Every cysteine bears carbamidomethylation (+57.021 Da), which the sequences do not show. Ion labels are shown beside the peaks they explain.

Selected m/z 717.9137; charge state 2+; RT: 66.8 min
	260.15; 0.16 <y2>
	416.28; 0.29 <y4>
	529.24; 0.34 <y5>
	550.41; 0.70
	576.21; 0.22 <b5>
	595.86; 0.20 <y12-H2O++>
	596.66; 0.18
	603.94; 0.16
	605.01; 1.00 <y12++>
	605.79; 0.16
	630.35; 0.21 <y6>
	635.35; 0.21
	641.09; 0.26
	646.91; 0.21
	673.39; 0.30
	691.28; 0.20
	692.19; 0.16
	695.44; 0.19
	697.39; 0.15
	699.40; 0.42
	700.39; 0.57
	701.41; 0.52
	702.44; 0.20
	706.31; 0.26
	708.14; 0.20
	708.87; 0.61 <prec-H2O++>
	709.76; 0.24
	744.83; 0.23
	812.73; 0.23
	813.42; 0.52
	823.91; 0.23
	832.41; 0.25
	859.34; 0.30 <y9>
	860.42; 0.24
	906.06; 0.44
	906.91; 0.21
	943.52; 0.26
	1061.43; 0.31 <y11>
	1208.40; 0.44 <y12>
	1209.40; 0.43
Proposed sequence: LIFSDGTATLGVLK (near certain)
Modified residues: none
Calculated monoisotopic mass: 1433.8130 Da
Error: -0.1 ppm
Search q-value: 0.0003

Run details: The protease used was trypsin. Fragmentation technique: CID. Low-resolution MS/MS; allow 0.5 m/z on fragment masses.